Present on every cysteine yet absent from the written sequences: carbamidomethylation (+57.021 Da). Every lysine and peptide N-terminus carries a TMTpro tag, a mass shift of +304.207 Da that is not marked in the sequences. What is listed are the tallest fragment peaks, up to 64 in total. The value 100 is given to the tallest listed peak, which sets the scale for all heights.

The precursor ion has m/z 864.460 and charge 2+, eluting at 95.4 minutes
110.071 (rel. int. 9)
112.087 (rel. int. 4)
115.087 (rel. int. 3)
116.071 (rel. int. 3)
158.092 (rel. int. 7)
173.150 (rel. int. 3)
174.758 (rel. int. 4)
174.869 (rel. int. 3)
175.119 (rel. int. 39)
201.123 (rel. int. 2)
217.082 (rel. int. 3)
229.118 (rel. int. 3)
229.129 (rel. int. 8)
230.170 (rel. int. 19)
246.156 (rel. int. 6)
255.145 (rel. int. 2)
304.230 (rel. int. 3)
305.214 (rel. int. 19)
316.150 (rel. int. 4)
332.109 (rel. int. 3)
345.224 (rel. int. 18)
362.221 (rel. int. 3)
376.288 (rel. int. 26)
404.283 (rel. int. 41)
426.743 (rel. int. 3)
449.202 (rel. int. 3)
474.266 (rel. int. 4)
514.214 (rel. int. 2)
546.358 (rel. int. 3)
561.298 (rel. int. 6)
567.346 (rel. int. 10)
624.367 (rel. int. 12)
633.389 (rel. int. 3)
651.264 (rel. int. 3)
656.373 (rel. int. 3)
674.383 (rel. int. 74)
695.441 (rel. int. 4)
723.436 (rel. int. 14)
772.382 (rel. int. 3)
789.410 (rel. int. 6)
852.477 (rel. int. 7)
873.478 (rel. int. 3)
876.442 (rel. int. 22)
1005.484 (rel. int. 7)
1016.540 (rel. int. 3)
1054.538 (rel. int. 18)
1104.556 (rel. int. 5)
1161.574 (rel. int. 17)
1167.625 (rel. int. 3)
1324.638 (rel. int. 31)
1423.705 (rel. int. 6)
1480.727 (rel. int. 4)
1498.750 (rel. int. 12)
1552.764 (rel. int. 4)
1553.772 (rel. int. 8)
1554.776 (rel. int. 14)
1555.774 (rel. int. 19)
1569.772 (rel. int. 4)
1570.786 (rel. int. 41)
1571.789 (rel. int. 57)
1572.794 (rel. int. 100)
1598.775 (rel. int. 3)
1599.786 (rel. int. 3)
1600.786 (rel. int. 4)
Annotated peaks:
175.119 → y1
246.156 → y2
345.224 → y3
474.266 → y4
561.298 → y5
674.383 → y6
789.410 → y7
876.442 → y8
1005.484 → y9
1104.556 → y10
1161.574 → y11
1324.638 → y12
404.283 → b1
567.346 → b2
624.367 → b3
723.436 → b4
852.477 → b5
1054.538 → b7
1167.625 → b8
158.092 → y1-NH3
229.129 → y2-NH3
656.373 → y6-H2O
772.382 → y7-NH3
376.288 → a1
695.441 → a4
201.123 → LS internal
217.082 → ES internal
229.118 → VE internal
316.150 → VES internal
332.109 → ESD internal
449.202 → YGVE internal
112.087 → imm(R-NH3)
305.214 → tag ion
First choice: VYGVESDLSEVAR 99%
Molecular formula: C69[13C]7H123N17[15N]2O26 | Theoretical neutral mass: 1726.9062 Da | Explained intensity: 55% | Backbone bonds with an ion: 12 of 12 | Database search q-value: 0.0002 | Protein match: Diphosphomevalonate decarboxylase (MVD, P53602) | Location: 141-153 | Species: Homo sapiens | Order taken from the database: none

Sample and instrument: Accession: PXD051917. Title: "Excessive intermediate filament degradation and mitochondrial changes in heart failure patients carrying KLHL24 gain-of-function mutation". The sample was taken from Homo sapiens. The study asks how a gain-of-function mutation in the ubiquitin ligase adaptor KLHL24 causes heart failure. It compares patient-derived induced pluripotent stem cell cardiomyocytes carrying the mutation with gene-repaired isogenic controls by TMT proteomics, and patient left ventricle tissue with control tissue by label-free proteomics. Proteolysis was carried out with trypsin. Peptides were fragmented with HCD and the spectra were recorded on Orbitrap Exploris 480.